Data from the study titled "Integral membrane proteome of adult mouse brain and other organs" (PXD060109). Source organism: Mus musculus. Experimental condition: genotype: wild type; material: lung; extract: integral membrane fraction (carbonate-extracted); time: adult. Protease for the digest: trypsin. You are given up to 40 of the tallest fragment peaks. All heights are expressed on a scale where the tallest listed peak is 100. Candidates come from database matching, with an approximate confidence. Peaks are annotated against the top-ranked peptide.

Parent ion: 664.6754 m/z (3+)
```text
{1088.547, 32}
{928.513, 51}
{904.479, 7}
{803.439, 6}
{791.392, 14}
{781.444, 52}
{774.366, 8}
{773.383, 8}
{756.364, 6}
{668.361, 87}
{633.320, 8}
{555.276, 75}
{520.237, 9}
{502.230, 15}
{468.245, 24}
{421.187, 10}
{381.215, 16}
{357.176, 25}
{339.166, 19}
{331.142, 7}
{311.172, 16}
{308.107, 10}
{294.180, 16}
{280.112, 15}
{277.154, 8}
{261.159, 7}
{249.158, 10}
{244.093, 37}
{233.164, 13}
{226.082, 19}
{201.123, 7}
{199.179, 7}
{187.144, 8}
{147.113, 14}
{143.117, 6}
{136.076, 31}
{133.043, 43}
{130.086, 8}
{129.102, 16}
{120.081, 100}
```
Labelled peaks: 147.11 y1+ +K, 294.18 y2+ +F, 381.22 y3+ +S, 468.25 y4+ +S, 555.28 y5+ +S, 668.36 y6+ +L, 781.44 y7+ +L, 928.51 y8+ +F, 1088.55 y9+ +C(cam), 244.09 b2+ +EN, 357.18 b3+ +I, 520.24 b4+ +Y, 633.32 b5+ +L, 791.39 b7+ +TG, 904.48 b8+ +L, 129.10 y1-H2O+, 130.09 y1-NH3+, 277.15 y2-NH3+, 226.08 b2-H2O+, 339.17 b3-H2O+, 502.23 b4-H2O+, 773.38 b7-H2O+, 774.37 b7-NH3+, 201.12 int(LS), 233.16 int(FL-CO), 261.16 int(FL), 280.11 int(C(cam)F-CO), 308.11 int(C(cam)F), 331.14 int(GLC(cam)), 421.19 int(LC(cam)F), 120.08 Imm-F, 133.04 Imm-C(cam), 136.08 Imm-Y
Interpretation: ENIYLTGLC(cam)FLLSSSFK
Confidence: high, 99%
Mods: carbamidomethylation on C9
Formula: C92H142N20O27S
Monoisotopic mass: 1991.0074 Da
Error: -1.5 ppm
Matched intensity: 93%
Backbone bonds with an ion: 14 of 16
Protein match: Integrin alpha-X (Itgax, Q9QXH4)
Position in protein: 118-134
Species: Mus musculus
Observed mass: 1991.004 Da
Stretches of unproven order: E1-N2, T6-G7